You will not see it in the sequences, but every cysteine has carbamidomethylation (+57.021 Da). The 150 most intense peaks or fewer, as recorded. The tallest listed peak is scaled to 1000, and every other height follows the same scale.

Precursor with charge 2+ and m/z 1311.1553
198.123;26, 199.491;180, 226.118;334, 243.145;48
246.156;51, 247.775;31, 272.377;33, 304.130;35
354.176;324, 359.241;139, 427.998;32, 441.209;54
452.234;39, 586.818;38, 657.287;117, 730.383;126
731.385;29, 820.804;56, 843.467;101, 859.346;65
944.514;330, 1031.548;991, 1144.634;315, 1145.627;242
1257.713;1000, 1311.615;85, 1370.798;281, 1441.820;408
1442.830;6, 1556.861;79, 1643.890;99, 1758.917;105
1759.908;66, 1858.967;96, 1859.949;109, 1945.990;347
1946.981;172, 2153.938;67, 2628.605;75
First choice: SSFPQQSTDSDAILLSTLQNEIAR
Certainty: 99%
Next best: nothing close
Mass error: -0.8 ppm
Share of listed intensity explained: 72%
Species: Schistosoma mansoni
Neutral mass: 2620.296 Da
Order not fixed by the main ion series: S1-T8, D11-A12, Q19-E21, A23-R24
Explained peaks: 198.12 int PQ-CO, 226.12 int PQ, 246.16 y2, 304.13 b3-H2O, 354.18 int PQQ, 359.24 y3, 441.21 int PQQS, 657.29 int PQQSTD, 730.38 y6, 731.39 y6 isotope, 843.47 y7, 944.51 y8, 1031.55 y9, 1144.63 y10, 1145.63 y10 isotope, 1257.71 y11, 1370.80 y12, 1556.86 y14, 1643.89 y15, 1758.92 y16, 1759.91 y16 isotope

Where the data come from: Sample source (organism): Schistosoma mansoni. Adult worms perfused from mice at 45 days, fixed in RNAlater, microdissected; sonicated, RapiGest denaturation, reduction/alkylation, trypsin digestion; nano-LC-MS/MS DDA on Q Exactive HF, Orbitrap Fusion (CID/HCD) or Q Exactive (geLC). Recorded for this sample: material: esophageal fragment; time: adult, 45 days after mouse infection. Digestion protease: trypsin.